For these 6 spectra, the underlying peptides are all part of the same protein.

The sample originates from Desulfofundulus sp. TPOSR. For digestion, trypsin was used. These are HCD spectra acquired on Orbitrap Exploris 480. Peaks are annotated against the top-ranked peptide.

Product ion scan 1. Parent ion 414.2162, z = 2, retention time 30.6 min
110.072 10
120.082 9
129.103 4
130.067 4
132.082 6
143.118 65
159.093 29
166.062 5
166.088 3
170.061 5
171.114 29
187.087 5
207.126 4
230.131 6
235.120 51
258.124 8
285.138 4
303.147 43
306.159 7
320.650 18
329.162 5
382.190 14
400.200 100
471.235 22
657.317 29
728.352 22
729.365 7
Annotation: 400.200 (y3), 143.118 (a2), 235.120 (PH internal), 303.147 (y2), 159.093 (imm W), 171.114 (b2), 657.317 (y5), 728.352 (y6), 471.235 (y4), 382.190 (y3-H2O), 110.072 (imm H), 120.082 (imm F), 258.124 (AW internal), 306.159 (APH internal), 230.131 (AW-CO internal), 329.162 (y5(2+)), 207.126 (PH-CO internal), 285.138 (y2-H2O), 166.088 (y1)
Likeliest peptide: VAWAPHF, 0.99

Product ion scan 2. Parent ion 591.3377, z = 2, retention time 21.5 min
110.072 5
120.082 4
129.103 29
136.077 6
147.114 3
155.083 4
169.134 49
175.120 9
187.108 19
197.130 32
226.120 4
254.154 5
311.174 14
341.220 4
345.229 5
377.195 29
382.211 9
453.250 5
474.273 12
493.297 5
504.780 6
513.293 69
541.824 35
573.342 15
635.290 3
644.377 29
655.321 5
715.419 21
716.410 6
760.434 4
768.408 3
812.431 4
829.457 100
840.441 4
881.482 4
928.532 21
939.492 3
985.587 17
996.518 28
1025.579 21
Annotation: 829.457 (y8), 513.293 (y10(2+)), 169.134 (VP-CO internal), 197.130 (VP internal), 129.103 (a2), 644.377 (y6), 1025.579 (y10), 715.419 (y7), 928.532 (y9), 573.342 (y5), 311.174 (PVN internal), 474.273 (y4), 382.211 (PVNA internal), 175.120 (y1), 504.780 (y10-NH3(2+)), 345.229 (y3), 453.250 (PVNAA internal), 254.154 (b3), 812.431 (y8-NH3)
Likeliest peptide: GVPVNAAVEAVR, 0.99

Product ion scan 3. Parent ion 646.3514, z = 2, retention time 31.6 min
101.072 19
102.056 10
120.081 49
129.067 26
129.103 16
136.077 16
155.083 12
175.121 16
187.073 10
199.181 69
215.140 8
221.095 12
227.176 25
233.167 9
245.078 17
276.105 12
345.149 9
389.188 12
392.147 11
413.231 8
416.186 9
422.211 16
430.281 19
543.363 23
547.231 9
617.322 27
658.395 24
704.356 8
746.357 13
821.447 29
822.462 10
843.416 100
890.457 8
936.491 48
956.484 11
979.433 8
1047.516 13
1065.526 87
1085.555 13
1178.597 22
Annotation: 1065.526 (y9), 199.181 (a2), 936.491 (y8), 821.447 (y7), 227.176 (b2), 658.395 (y6), 543.363 (y5), 1178.597 (y10), 430.281 (y4), 245.078 (ED internal), 175.121 (y1), 136.077 (imm Y), 1047.516 (y9-H2O), 102.056 (imm E)
Likeliest peptide: LLEDYDIALAR, 0.99

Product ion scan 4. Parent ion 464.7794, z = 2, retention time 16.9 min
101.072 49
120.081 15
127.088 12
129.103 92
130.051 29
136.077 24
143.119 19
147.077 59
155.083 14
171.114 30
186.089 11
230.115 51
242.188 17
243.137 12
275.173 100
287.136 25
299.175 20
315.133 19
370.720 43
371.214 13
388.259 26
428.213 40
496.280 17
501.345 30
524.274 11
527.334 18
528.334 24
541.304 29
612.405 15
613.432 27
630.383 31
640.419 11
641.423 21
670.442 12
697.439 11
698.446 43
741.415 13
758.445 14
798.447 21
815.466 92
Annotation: 275.173 (y2), 815.466 (y7), 147.077 (y1), 101.072 (imm Q), 370.720 (y6-H2O(2+)), 428.213 (b4), 630.383 (y5), 171.114 (b2), 501.345 (y4), 130.051 (y1-NH3), 541.304 (b5), 388.259 (y3), 798.447 (y7-NH3), 299.175 (b3), 315.133 (GQE internal), 143.119 (a2), 242.188 (IK internal), 758.445 (y6), 741.415 (y6-NH3), 371.214 (y6-NH3(2+)), 243.137 (EL internal), 186.089 (GQ internal), 524.274 (b5-NH3)
Likeliest peptide: LGQELIKQ, 0.99

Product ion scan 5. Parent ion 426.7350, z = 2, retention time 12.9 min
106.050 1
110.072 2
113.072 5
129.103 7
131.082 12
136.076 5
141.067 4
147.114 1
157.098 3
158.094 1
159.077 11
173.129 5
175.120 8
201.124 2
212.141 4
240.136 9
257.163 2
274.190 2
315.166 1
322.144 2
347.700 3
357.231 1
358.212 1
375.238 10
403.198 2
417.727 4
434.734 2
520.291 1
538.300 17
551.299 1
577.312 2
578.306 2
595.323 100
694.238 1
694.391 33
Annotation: 595.323 (y5), 694.391 (y6), 538.300 (y4), 131.082 (a2), 159.077 (b2), 375.238 (y3), 240.136 (b3-H2O), 175.120 (y1), 129.103 (VG-CO internal), 136.076 (imm Y), 173.129 (TV-CO internal), 141.067 (b2-H2O), 417.727 (parent-H2O(2+)), 157.098 (VG internal), 347.700 (y6(2+)), 201.124 (TV internal), 257.163 (y2-NH3), 577.312 (y5-H2O), 322.144 (GYT internal), 274.190 (y2), 358.212 (y3-NH3), 315.166 (b4), 520.291 (y4-H2O), 158.094 (y1-NH3), 357.231 (y3-H2O)
Likeliest peptide: GTVGYTVR, 0.99

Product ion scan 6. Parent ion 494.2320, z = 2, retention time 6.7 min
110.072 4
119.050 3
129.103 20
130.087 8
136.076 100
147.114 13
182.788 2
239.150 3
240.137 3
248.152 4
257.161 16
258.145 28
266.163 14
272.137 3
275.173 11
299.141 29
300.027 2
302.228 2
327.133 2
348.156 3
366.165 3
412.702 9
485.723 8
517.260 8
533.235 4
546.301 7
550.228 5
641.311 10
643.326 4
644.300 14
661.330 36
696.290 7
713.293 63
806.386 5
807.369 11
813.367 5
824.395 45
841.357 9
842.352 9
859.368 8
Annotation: 136.076 (imm Y), 713.293 (b5), 824.395 (y6), 661.330 (y5), 299.141 (a2), 258.145 (y2-NH3), 129.103 (y1-H2O), 257.161 (y2-H2O), 644.300 (y5-NH3), 147.114 (y1), 275.173 (y2), 807.369 (y6-NH3), 412.702 (y6(2+)), 841.357 (b6), 130.087 (y1-NH3), 485.723 (parent-NH3(2+)), 546.301 (y4), 806.386 (y6-H2O), 550.228 (YDRD internal), 643.326 (y5-H2O), 272.137 (DR internal), 327.133 (b2)
Likeliest peptide: YYDRDQK, 0.99

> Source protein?
Maltodextrin phosphorylase (SAMN02745219_00188, A0A1M6AL29, Desulfofundulus thermosubterraneus).

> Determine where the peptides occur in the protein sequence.
GVPVNAAVEAVR (294-305), LGQELIKQ (544-551), LLEDYDIALAR (567-577), YYDRDQK (663-669), GTVGYTVR (837-844), VAWAPHF (861-867).

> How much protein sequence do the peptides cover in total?
Coverage = 53/867 residues = 6%.